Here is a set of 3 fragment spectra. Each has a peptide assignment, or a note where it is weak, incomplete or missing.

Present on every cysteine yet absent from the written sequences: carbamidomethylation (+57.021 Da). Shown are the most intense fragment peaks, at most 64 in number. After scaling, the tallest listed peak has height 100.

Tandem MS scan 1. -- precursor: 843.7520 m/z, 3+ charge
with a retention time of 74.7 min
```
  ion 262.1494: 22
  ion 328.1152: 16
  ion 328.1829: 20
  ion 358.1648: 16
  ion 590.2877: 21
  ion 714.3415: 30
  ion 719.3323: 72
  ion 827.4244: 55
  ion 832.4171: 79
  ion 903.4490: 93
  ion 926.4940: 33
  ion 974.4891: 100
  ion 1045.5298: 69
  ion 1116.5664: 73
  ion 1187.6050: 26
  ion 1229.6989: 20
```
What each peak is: 262.1494 y2 +SR | 590.2877 y5 +EQA | 719.3323 y6 +E | 832.4171 y7 +L | 903.4490 y8 +A | 974.4891 y9 +A | 1045.5298 y10 +A | 1116.5664 y11 +A | 1187.6050 y12 +A | 714.3415 b7 | 827.4244 b8 +L | 926.4940 b9 +V
Suggested sequence: VTQQN(+0.98)AALVEESAAAAAALEEQASR - 80% or VTQ(+0.98)QNAALVEESAAAAAALEEQASR - 10% or VTQQ(+0.98)NAALVEESAAAAAALEEQASR - 10%
The doubt is over which residue is modified.

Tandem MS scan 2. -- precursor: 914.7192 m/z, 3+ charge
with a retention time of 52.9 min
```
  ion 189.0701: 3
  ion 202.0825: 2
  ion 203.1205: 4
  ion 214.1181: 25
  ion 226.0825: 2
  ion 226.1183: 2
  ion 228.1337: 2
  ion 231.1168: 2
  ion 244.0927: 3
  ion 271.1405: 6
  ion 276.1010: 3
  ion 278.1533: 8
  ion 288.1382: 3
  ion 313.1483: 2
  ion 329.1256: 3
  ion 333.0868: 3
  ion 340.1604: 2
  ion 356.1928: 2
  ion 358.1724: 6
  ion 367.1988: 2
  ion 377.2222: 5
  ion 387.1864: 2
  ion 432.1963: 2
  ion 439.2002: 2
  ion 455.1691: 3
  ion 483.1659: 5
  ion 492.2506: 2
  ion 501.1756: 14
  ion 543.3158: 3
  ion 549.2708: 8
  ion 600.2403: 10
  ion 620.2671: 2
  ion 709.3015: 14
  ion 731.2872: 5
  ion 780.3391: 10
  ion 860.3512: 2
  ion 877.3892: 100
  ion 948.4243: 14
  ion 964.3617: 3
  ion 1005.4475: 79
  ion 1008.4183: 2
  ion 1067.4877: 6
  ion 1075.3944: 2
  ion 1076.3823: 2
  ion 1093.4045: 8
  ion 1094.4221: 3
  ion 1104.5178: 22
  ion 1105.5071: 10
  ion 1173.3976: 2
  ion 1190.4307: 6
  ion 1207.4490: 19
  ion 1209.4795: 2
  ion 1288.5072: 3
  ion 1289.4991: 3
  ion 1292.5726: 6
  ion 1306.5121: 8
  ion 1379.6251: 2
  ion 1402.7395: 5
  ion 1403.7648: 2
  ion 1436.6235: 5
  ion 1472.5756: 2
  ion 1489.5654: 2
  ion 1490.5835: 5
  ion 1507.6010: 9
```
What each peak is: 278.1533 y2 +MK | 377.2222 y3 +V | 492.2506 y4 +D | 549.2708 y5 +G | 709.3015 y6 +C | 780.3391 y7 +A | 877.3892 y8 +P | 439.2002 y8^2 | 948.4243 y9 +A | 1005.4475 y10 +G | 1104.5178 y11 +V | 1292.5726 y13 +GM | 1379.6251 y14 +S | 1436.6235 y15 +G | 214.1181 b2 +NV | 271.1405 b3 +G | 358.1724 b4 +S | 620.2671 b6 +FD | 964.3617 b9 +N(+0.98)ND | 1093.4045 b10 +E | 1207.4490 b11 +N | 1306.5121 b12 +V | 1507.6010 b15 +GSG | 340.1604 b4-H2O | 1075.3944 b10-H2O | 1076.3823 b10-NH3 | 1190.4307 b11-NH3 | 1288.5072 b12-H2O | 1289.4991 b12-NH3 | 189.0701 int GM | 202.0825 int GSG | 203.1205 int MV-CO | 226.0825 int EN-H2O | 226.1183 int GAP | 228.1337 int VGA | 231.1168 int MV | 244.0927 int EN | 276.1010 int SGM | 288.1382 int GMV | 329.1256 int PAC | 333.0868 int CGD | 501.1756 int PACGD | 600.2403 int PACGDV
Suggested sequence: NVGSFDN(+0.98)NDENVGSGMVGAPACGDVMK - 50% or NVGSFDNN(+0.98)DENVGSGMVGAPACGDVMK - 45%
The doubt is over which residue is modified.

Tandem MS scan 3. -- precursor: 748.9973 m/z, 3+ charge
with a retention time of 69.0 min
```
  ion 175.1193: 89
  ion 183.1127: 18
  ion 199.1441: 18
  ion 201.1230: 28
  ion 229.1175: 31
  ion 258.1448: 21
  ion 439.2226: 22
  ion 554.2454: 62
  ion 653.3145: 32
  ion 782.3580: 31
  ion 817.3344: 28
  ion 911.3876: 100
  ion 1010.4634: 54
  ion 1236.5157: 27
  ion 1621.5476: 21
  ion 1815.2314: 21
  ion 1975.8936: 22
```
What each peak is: 439.2226 y3 +YEK | 554.2454 y4 +D | 653.3145 y5 +V | 782.3580 y6 +E | 911.3876 y7 +E | 1010.4634 y8 +V | 817.3344 b8 | 258.1448 y2-H2O | 199.1441 int VV | 201.1230 int VE-CO | 229.1175 int VE
Suggested sequence: VN(+0.98)DGPFADFN(+0.98)GVVEEVDYEK - 80%

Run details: The origin of the sample is Escherichia coli. The sample: run type: fraction series; material: cells; pool: peptides of all growth temperatures (37°C and 42°C); extract: high pH reversed-phase peptide fraction. Proteins were digested with trypsin. For these measurements the instrument was Q Exactive.